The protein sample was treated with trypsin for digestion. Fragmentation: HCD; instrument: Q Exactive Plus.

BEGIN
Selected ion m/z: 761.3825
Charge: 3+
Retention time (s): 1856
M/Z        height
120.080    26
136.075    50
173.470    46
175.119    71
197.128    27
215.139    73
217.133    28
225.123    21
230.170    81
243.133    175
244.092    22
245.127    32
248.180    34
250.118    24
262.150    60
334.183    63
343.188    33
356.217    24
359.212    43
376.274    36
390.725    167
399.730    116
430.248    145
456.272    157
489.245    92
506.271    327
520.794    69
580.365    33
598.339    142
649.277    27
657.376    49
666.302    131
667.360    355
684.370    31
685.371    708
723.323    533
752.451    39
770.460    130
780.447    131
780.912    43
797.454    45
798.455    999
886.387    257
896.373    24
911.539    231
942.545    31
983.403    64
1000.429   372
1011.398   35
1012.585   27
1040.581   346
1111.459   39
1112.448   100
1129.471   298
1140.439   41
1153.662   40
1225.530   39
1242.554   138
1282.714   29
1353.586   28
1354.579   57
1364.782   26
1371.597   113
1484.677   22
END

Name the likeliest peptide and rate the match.
(+229.16)-EAPASIIELENYGC(+57.02)PFSR - almost certain

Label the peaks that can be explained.
120.08: immonium F; 136.08: immonium Y; 175.12: y(1); 215.14: internal IE-CO; 225.12: internal IE-H2O; 230.17: whole tag; 243.13: internal IE; 244.09: internal EN; 245.13: y(2)-NH3; 262.15: y(2); 356.22: internal IIE; 359.21: b(1); 430.25: b(2); 489.25: y(4)-NH3; 506.27: y(4); 598.34: b(4); 649.28: y(5)-NH3; 657.38: a(5); 666.30: y(5); 667.36: b(5)-H2O; 685.37: b(5); 723.32: y(6); 770.46: a(6); 780.45: b(6)-H2O; 798.46: b(6); 886.39: y(7); 911.54: b(7); 983.40: y(8)-NH3; 1000.43: y(8); 1012.59: a(8); 1040.58: b(8); 1111.46: y(9)-H2O; 1112.45: y(9)-NH3; 1129.47: y(9); 1153.66: b(9); 1225.53: y(10)-NH3; 1242.55: y(10); 1282.71: b(10); 1353.59: y(11)-H2O; 1354.58: y(11)-NH3; 1371.60: y(11); 1484.68: y(12)